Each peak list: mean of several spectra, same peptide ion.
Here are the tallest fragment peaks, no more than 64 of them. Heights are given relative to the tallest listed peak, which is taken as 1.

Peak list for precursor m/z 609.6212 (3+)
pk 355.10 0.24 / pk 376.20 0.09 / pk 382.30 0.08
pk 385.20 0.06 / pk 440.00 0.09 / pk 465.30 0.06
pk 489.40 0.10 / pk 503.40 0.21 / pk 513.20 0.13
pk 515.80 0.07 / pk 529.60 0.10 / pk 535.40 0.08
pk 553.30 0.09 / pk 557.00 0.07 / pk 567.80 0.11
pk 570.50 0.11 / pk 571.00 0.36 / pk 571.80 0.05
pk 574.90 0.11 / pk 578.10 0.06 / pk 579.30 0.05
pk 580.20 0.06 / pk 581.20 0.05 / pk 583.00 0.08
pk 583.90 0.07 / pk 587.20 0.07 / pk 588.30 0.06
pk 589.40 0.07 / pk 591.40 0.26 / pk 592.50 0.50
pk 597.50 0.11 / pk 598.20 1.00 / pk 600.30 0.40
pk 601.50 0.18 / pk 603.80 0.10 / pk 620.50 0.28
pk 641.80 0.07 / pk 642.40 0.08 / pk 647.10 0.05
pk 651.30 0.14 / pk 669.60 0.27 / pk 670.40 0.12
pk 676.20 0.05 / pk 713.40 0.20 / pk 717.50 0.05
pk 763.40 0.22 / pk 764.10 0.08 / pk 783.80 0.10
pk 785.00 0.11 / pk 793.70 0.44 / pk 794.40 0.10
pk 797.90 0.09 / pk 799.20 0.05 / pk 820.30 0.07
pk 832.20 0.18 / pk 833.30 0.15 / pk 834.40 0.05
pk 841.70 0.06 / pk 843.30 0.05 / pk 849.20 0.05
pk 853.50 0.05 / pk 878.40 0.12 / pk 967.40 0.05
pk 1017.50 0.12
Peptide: QIC[Carbamidomethyl]SVVYVDSYHSNR
Est. probability: 0.99
Alternative assignments: n/a
Modifications: carbamidomethylation on C3
Molecular formula: C78H119N23O26S
Share of listed intensity explained: 27%
Bonds covered: 9 of 14
Labelled peaks: y(3) (376.20); y(4) (513.20); y(5) (676.20); y(6) (763.40); y(6)^2 (382.30); y(7) (878.40); y(7)^2 (440.00); y(9)^2 (571.00); y(10)^2 (620.50); y(12)^2 (713.40); y(13)^2 (793.70); y(13)^3 (529.60); b(3)-NH3 (385.20); y(8)^2 or b(4) (489.40); p-H2O^3 (603.80)

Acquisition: Material from Schizosaccharomyces pombe was analysed. Which fragmentation method? CID. Fragment tolerance: 0.5 m/z.